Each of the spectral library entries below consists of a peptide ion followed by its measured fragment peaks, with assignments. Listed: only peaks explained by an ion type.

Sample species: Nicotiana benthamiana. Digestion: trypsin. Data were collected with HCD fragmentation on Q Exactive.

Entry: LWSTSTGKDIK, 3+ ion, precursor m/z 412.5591
159.091	734	imm W
260.196	999	y2+
272.174	525	a2+
468.753	196	y9++
560.344	310	y5+
661.388	236	y6+
748.420	652	y7+
849.467	297	y8+
936.499	311	y9+
Conf.: 0.99

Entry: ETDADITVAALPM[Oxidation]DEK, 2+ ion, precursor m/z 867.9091
258.145	66	y2-H2O+
302.097	112	int DAD
328.113	140	b3-H2O+
399.151	162	b4-H2O+
403.147	99	int TDAD
514.178	289	b5-H2O+
532.186	203	b5+
571.270	329	y5-CH4SO+
617.266	100	y5-H2O+
627.261	65	b6-H2O+
635.269	999	y5+
645.273	69	b6+
684.356	134	y6-CH4SO+
728.311	118	b7-H2O+
748.350	210	y6+
819.391	277	y7+
826.425	185	y8-CH4SO+
890.428	444	y8+
898.411	91	b9-H2O+
925.497	76	y9-CH4SO+
989.497	222	y9+
1026.541	177	y10-CH4SO+
1090.541	448	y10+
1203.633	85	y11+
1318.652	76	y12+
Conf.: 0.99

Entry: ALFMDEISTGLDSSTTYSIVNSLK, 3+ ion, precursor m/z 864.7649
157.134	396	a2+
185.129	486	b2+
201.123	227	int IS
286.140	157	int GLD
332.197	523	b3+
347.229	174	y3+
376.116	131	int MDE
387.188	154	int TGLD
394.141	196	int FMD
461.272	407	y4+
560.339	451	y5+
673.424	264	y6+
707.300	349	b6+
760.454	817	y7+
820.388	269	b7+
923.519	999	y8+
1024.571	617	y9+
1125.619	436	y10+
1212.657	259	y11+
1299.675	264	y12+
1414.694	213	y13+
Conf.: 0.99

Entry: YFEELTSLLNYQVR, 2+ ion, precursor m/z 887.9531
175.119	468	y1+
197.129	180	int LT-H2O
201.123	261	int SL
215.139	130	int LT
228.134	188	int LN
259.094	235	int EE
277.118	158	int FE
283.143	533	a2+
311.139	396	b2+
372.178	150	int EEL
406.162	151	int FEE
440.183	158	b3+
569.230	131	b4+
679.357	508	y5+
792.445	526	y6+
905.520	265	y7+
992.550	769	y8+
1093.596	999	y9+
1206.684	479	y10+
1335.727	288	y11+
1464.777	252	y12+
1465.770	252	y12+ isotope
Conf.: 0.99

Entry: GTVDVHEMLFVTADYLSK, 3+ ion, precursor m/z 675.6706
159.076	132	b2+
234.144	182	y2+
288.118	110	int TAD
347.229	126	y3+
482.730	131	b9-H2O++
510.293	158	y4+
625.315	239	y5+
696.358	412	y6+
738.342	166	b7+
797.402	999	y7+
869.374	294	b8+
896.473	310	y8+
982.463	480	b9+
1043.535	193	y9+
1129.529	354	b10+
Conf.: 0.99